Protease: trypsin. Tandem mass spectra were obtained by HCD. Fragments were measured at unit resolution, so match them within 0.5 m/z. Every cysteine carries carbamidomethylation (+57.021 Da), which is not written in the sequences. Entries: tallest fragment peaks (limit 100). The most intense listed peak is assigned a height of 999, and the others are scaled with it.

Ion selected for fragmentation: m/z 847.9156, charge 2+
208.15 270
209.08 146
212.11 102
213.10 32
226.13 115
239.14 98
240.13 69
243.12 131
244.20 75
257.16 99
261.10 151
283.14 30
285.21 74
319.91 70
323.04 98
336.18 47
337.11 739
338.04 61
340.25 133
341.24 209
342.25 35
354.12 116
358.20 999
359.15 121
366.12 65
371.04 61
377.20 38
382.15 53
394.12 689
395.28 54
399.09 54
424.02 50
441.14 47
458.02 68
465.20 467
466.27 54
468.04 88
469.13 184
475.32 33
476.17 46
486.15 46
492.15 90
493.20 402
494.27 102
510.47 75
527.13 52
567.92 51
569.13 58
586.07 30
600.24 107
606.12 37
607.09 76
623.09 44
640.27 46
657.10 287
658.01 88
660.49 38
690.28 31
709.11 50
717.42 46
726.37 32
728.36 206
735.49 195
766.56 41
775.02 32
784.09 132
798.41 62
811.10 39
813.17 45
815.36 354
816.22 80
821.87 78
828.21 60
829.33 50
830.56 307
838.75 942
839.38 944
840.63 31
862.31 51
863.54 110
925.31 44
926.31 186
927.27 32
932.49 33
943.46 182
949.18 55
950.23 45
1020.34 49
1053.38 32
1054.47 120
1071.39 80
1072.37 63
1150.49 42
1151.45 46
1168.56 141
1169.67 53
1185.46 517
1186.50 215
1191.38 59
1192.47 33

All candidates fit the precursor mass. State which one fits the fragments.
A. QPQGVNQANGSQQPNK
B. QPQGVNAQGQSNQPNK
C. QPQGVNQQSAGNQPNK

C. How many b and y ions match? 11 for A, 12 for B and 15 for C.

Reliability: 99%
Ions assigned:
  208.15 b2-18
  226.13 b2
  243.12 y2-18
  261.10 y2
  336.18 b3-18
  337.11 b3-17
  340.25 y3-18
  341.24 y3-17
  354.12 b3
  358.20 y3
  359.15 y3+i
  394.12 b4-17
  395.28 b4-17+i
  469.13 y4-17
  486.15 y4
  492.15 b5-18
  493.20 b5-17
  494.27 b5-17+i
  600.24 y5
  640.27 y6-17
  728.36 y7
  735.49 y14^2
  784.09 y15^2
  798.41 y8-17
  815.36 y8
  816.22 y8+i
  838.75 parent-18^2
  862.31 b8-18
  926.31 y9-17
  927.27 y9-17+i
  943.46 y9
  1053.38 y10-18
  1054.47 y10-17
  1071.39 y10
  1072.37 y10+i
  1168.56 y11-17
  1169.67 y11-17+i
  1185.46 y11
  1186.50 y11+i